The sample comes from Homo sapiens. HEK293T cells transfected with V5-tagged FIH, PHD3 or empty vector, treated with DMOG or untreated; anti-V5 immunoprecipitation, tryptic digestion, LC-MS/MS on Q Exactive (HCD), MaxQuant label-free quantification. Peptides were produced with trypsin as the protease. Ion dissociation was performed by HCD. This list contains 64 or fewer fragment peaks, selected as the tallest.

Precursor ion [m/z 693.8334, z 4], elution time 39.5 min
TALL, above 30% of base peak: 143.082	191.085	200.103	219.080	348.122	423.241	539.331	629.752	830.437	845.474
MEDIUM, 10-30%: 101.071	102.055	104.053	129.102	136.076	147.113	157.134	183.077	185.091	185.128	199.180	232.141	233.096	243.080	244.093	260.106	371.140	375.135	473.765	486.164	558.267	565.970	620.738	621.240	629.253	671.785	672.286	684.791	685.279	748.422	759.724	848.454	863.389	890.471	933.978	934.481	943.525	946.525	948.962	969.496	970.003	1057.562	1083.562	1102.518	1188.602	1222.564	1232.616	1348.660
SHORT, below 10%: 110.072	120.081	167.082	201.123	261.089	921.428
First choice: SMEMQDLASPHTLVGGGDTPGSSKLEK (prob. 0.90)
Chemical formula: C115H190N32O43S2; Monoisotopic mass: 2771.3106 Da; Explained intensity: 43%; Source protein: Protein phosphatase EYA4 (EYA4, O95677)
Assigned peaks: 147.113 y1, 748.422 y7, 845.474 y8, 423.241 y8++, 946.525 y9, 473.765 y9++, 1232.616 y13, 890.471 y18++, 933.978 y19++, 969.496 y20++, 1083.562 y22++, 219.080 b2, 348.122 b3, 129.102 y1-H2O, 191.085 a2, 375.135 int. MQD, 101.071 Imm-Q, 102.055 Imm-E, 104.053 Imm-M, 110.072 Imm-H, 934.481 y19++ isotope, 970.003 y20++ isotope